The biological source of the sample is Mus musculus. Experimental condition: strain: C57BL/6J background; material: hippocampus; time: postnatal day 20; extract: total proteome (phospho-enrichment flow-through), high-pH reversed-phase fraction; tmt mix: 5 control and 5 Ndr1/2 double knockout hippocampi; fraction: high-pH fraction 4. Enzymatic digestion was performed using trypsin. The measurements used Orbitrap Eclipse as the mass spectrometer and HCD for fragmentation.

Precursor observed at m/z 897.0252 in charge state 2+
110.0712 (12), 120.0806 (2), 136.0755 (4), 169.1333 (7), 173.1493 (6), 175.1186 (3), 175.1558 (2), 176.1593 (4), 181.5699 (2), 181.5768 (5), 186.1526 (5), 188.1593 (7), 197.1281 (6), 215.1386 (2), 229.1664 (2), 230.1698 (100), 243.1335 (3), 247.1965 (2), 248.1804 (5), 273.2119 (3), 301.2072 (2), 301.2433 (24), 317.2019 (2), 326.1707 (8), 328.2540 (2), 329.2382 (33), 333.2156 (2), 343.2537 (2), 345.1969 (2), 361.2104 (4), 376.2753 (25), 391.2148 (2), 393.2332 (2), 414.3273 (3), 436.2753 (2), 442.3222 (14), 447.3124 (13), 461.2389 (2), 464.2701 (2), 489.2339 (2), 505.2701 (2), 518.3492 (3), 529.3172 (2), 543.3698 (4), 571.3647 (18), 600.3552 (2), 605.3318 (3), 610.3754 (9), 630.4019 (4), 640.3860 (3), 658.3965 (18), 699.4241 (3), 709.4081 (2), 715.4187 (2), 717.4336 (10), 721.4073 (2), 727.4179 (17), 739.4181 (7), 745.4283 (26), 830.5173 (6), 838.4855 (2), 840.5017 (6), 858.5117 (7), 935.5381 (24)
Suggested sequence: [+229.1629]-VIESSIPVEYAK[+229.1629] (99%)
Modified residues: a TMT 6/10/11-plex tag on the N-terminus and a TMT 6/10/11-plex tag on K12
Elemental formula: C77[13C]8H139N15[15N]2O24
Calculated mass: 1792.0388 Da
Intensity explained: 79%
Bonds covered: 11 of 11
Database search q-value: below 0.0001
From protein: Tudor domain-containing protein 3 (Tdrd3, Q91W18)
Position in protein: 635-646
Taxon: Mus musculus
Neutral mass: 1792.036 Da
Residues the ladder does not order: none
Annotated peaks: 136.0755 = immonium Y; 169.1333 = internal PV-CO; 197.1281 = internal PV; 215.1386 = internal IE-CO; 230.1698 = tag ion; 243.1335 = internal IE; 301.2433 = a1; 326.1707 = internal PVE; 329.2382 = b1; 376.2753 = y1; 414.3273 = a2; 442.3222 = b2; 447.3124 = y2; 489.2339 = internal PVEY; 543.3698 = a3; 571.3647 = b3; 610.3754 = y3; 630.4019 = a4; 640.3860 = b4-H2O; 658.3965 = b4; 717.4336 = a5; 721.4073 = y4-H2O; 727.4179 = b5-H2O; 739.4181 = y4; 745.4283 = b5; 830.5173 = a6; 838.4855 = y5; 840.5017 = b6-H2O; 858.5117 = b6; 935.5381 = y6